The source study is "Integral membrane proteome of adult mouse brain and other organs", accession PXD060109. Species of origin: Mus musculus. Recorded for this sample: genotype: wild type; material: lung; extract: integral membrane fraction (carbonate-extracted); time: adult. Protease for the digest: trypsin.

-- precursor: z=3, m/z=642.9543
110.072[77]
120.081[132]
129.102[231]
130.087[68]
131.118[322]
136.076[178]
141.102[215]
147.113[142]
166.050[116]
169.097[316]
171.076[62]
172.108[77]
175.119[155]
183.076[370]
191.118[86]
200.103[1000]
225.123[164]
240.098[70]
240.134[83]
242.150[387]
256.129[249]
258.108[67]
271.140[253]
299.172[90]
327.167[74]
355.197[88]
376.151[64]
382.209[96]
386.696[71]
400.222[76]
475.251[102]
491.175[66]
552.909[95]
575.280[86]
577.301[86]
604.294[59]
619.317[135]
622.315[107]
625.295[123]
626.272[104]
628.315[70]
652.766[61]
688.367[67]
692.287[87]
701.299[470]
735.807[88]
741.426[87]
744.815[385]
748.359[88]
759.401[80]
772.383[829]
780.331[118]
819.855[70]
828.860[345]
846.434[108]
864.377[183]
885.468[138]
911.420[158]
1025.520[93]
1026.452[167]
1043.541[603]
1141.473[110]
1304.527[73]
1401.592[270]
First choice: AQAPASPYN[+0.9840]DYEGRKGDS, firm
Modifications: deamidation on N9
Calculated mass: 1925.8391 Da
Explained intensity: 53%
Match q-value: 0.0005
Protein match: Retinoic acid-induced protein 3 (Gprc5a, Q8BHL4)
Residues: 339-356
Residues the ladder does not order: A1-Q2, G13-S18
Annotated peaks: 200.103 = b2; 701.299 = y12++; 744.815 = y13++; 183.076 = b2-NH3; 828.860 = y15++; 169.097 = int AP; 1401.592 = y12; 271.140 = b3; 256.129 = int PAS; 141.102 = int AP-CO; 864.377 = y16++; 136.076 = immonium Y; 1026.452 = y9; 911.420 = y8; 619.317 = y6; 780.331 = y14++; 1141.473 = y10; 552.909 = y15+++; 748.359 = y7; 735.807 = y13-H2O++; 692.287 = y12-H2O++; 240.134 = int APA; 172.108 = a2; 327.167 = int APAS; 1304.527 = y11; 819.855 = y15-H2O++; 491.175 = int PYN[+0.9840]D; 376.151 = int PYN[+0.9840]; 652.766 = y11++